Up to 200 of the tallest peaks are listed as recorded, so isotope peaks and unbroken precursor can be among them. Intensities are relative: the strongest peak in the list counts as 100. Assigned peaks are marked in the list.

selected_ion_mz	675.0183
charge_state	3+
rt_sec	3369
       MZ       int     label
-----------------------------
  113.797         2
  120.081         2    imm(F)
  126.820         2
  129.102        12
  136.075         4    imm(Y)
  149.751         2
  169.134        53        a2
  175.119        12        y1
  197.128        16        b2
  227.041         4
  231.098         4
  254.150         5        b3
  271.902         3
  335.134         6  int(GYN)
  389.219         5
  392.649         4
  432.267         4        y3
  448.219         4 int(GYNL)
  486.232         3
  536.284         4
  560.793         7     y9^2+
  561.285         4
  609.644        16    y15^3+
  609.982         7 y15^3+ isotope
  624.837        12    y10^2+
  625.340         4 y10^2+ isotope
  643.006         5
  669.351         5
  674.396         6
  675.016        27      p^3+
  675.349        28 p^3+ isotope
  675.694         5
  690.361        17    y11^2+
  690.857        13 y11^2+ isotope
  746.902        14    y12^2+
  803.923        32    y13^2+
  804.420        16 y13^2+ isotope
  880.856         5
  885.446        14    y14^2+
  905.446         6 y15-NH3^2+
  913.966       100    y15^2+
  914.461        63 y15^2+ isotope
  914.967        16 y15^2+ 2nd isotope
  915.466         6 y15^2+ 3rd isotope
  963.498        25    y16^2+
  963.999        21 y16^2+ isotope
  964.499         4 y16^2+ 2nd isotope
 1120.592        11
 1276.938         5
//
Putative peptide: PVGYNLMKPFLSEDTRR
Certainty: 99%
Precursor error: -1.3 ppm
Explained intensity: 86%
Source protein: SEC14-like protein 3 (SEC14L3, Q9UDX4)
Species: Homo sapiens
Measured neutral mass: 2022.033 Da
Order not shown by the fragments: P9-D14, T15-R16

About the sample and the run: The sample derives from Homo sapiens. Fragmentation technique: HCD.